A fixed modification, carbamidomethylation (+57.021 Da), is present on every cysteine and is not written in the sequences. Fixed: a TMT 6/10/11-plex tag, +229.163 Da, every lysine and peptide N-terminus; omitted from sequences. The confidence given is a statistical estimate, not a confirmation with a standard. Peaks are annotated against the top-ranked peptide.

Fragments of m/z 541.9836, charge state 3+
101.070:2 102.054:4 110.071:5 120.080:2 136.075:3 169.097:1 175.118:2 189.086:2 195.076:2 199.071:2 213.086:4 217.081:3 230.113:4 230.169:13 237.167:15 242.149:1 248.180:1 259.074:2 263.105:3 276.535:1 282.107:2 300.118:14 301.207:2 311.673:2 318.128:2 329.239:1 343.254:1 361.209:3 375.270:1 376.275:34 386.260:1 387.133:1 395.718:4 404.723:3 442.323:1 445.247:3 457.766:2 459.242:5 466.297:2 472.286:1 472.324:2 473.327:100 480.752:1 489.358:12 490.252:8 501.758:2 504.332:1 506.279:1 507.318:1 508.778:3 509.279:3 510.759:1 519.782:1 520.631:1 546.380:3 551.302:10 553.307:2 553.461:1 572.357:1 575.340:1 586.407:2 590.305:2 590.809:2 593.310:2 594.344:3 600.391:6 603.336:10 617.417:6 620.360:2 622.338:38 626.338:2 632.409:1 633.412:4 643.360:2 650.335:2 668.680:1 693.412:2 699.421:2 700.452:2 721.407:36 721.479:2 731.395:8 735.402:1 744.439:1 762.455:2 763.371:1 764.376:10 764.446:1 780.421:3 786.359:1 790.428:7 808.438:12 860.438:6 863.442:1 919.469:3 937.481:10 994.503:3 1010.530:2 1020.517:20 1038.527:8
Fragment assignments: 473.327 is y2+; 622.338 is b4+; 721.407 is b5+; 376.275 is y1+; 1020.517 is b8-H2O+; 237.167 is y2++; 300.118 is int(SET-H2O); 230.169 is cleaved tag; 808.438 is b6+; 937.481 is b7+; 551.302 is b3+; 1038.527 is b8+; 790.428 is b6-H2O+; 102.054 is imm(E); 919.469 is b7-H2O+; 217.081 is int(SE); 594.344 is a4+; 136.075 is imm(Y); 318.128 is int(SET); 301.207 is b1+; 189.086 is int(SE-CO); 693.412 is a5+; 586.407 is y3+; 199.071 is int(SE-H2O); 1010.530 is a8+
Putative IDs:
1) ASYAVSETIPK, 99%
Modified residues: only the fixed ones
Mass error: +0.3 ppm
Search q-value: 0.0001
Protein: X-prolyl aminopeptidase 1 (XPNPEP1, A0ABI7W044)
Residues the ladder does not order: S2-Y3

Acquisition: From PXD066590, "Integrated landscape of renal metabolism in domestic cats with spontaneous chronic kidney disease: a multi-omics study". The sample analysed here came from Felis catus. The sample: material: kidney cortex. The proteins had been digested by trypsin. Instrument of acquisition: Orbitrap Fusion Lumos.